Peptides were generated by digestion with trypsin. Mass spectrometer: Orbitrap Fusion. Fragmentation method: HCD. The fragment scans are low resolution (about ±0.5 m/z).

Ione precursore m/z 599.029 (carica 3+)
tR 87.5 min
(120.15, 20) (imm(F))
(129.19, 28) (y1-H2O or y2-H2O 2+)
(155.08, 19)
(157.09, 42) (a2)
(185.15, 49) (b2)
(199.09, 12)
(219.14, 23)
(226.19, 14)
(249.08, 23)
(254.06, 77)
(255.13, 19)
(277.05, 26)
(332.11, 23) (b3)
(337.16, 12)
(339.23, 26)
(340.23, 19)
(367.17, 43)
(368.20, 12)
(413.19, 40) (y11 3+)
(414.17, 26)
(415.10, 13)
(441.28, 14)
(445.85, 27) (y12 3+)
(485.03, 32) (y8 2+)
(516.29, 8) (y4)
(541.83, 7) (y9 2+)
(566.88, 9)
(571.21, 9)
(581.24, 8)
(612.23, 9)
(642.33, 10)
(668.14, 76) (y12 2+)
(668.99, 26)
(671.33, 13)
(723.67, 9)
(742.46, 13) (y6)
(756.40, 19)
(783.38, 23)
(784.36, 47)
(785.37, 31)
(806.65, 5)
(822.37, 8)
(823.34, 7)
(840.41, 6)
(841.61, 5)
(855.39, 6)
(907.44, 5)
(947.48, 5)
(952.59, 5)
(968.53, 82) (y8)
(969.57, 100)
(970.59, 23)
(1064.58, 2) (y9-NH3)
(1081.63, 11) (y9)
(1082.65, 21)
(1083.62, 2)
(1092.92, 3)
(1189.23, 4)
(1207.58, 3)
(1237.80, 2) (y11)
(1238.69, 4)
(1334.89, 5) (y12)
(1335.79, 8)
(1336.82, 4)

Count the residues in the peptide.
Its length is 16 residues.

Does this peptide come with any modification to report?
Modifications to report: none.

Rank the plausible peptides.
LAFEPGVIPELLKLQK
Conf.: very high

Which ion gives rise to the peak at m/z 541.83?
m/z 541.83 is identified as y9 2+, representing the last 9 residues (IPELLKLQK), charge 2+.

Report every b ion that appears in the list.
b2 and b3.

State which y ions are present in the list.
y4, y6, y8, y9, y11 and y12.

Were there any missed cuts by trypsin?
1: after K13.